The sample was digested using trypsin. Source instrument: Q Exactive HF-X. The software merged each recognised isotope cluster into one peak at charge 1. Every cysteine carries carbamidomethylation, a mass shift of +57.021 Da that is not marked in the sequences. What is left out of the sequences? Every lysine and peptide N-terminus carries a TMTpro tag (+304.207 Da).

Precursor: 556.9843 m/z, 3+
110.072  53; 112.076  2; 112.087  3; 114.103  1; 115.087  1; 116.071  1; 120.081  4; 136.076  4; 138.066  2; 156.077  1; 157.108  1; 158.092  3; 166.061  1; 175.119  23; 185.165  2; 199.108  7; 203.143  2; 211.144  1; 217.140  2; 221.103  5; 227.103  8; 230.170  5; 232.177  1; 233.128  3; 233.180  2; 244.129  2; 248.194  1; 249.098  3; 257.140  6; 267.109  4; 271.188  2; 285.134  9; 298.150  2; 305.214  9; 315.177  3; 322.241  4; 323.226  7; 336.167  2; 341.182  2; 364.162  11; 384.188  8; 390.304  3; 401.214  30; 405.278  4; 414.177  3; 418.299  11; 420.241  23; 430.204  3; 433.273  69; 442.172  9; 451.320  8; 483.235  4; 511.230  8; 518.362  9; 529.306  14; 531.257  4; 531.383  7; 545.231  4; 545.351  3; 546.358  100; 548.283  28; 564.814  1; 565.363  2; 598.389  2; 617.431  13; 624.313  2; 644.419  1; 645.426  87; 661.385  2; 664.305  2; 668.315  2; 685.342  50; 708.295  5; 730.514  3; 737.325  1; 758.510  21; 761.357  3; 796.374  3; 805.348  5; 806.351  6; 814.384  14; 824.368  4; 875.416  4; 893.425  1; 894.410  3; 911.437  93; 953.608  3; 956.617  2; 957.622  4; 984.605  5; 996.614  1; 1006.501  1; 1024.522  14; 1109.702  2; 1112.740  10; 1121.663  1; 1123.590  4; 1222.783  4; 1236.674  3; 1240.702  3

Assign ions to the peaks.
175.119 -> y1 | 401.214 -> y3 | 548.283 -> y4 | 685.342 -> y5 | 814.384 -> y6 | 911.437 -> y7 | 1024.522 -> y8 | 1123.590 -> y9 | 1236.674 -> y10 | 433.273 -> b1 | 546.358 -> b2 | 645.426 -> b3 | 758.510 -> b4 | 984.605 -> b6 | 1121.663 -> b7 | 157.108 -> y1-18 | 158.092 -> y1-17 | 384.188 -> y3-17 | 531.257 -> y4-17 | 668.315 -> y5-17 | 796.374 -> y6-18 | 893.425 -> y7-18 | 894.410 -> y7-17 | 405.278 -> a1 | 518.362 -> a2 | 617.431 -> a3 | 730.514 -> a4 | 199.108 -> internal-PE-28 | 211.144 -> internal-LP | 227.103 -> internal-PE | 249.098 -> internal-EH-18 | 257.140 -> internal-HF-28 | 267.109 -> internal-EH | 285.134 -> internal-HF | 364.162 -> internal-PEH | 414.177 -> internal-EHF | 511.230 -> internal-PEHF | 737.325 -> internal-PEHFPE | 110.072 -> imm H | 112.087 -> imm R-17 | 120.081 -> imm F | 305.214 -> tag ion

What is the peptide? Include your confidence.
QLVLPEHFPER (confidence 0.99)